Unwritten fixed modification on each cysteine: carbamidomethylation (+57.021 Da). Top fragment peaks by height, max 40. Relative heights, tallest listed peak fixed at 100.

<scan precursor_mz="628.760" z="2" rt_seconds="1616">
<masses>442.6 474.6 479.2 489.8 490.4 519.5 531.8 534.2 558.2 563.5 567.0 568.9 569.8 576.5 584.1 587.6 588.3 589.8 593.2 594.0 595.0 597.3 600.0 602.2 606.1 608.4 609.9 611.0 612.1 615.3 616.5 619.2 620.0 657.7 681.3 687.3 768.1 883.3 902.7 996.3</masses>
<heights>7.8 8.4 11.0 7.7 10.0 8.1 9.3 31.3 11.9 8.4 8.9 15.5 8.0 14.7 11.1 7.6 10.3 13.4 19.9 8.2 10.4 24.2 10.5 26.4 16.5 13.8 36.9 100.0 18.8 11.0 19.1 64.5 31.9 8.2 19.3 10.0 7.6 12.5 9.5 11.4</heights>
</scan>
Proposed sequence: EMIDSFN[+0.9840]DER
Reliability: 95%
Chemical formula: C51H77N13O22S; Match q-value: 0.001; Protein's organism: Eubacterium limosum; Precursor neutral mass: 1255.505 Da; Order not shown by the fragments: E1-M2, D4-S5, N7-R10
Labelled peaks: {"y7++": 442.6, "y8-H2O++": 489.8, "y4": 534.2, "b5-H2O": 558.2, "y5": 681.3, "y7": 883.3, "y8": 996.3}

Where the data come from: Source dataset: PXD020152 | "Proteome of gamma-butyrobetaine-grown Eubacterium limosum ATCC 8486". Material from Eubacterium limosum was analysed. Experimental condition: strain: ATCC 8486; genome: CP019962.1; material: cells; treatment: gamma-butyrobetaine as growth substrate; dose: 50 mM; medium: defined anaerobic low salt medium. Protease: trypsin. Spectra from Orbitrap Fusion. Fragment tolerance: 0.5 m/z.